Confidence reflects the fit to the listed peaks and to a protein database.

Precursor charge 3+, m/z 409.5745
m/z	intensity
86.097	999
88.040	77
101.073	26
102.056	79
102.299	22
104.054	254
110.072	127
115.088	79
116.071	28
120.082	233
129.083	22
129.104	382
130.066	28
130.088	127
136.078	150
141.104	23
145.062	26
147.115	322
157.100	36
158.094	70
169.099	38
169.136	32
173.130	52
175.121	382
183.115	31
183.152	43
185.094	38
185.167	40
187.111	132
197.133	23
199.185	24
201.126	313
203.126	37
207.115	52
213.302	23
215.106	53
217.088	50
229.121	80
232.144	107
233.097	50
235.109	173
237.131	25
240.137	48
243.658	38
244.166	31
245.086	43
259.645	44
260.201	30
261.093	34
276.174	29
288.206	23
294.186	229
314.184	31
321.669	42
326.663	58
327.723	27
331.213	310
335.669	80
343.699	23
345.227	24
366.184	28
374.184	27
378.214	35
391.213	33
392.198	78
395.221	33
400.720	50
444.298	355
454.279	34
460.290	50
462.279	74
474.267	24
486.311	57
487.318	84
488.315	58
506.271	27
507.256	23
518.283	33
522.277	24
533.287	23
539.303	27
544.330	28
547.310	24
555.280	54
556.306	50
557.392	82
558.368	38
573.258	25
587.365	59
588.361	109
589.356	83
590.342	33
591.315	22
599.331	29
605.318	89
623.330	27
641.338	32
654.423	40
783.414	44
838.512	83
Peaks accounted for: 86.097 is Imm-L/I, 102.056 is Imm-E, 104.054 is Imm-M, 158.094 is y1-NH3, 175.121 is y1, 232.144 is y2, 233.097 is a2, 235.109 is b4-NH3++, 261.093 is b2, 314.184 is y3-NH3, 326.663 is b6-H2O++, 327.723 is y6++, 331.213 is y3, 335.669 is b6++, 444.298 is y4, 518.283 is b10-NH3++, 557.392 is y5, 783.414 is b7, 838.512 is y8
Likeliest peptide: MEKPSPLLVGR
Match probability: 99%
Formula: C54H95N15O15S | Explained intensity: 40% | Precursor neutral mass: 1225.702 Da

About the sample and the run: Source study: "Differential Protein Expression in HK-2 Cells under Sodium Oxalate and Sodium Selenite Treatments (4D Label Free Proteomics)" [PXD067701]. The origin of the sample is Homo sapiens. Experimental condition: strain: HK-2; material: cells. Peptides were produced with trypsin as the protease. Instrument: Q Exactive, HCD.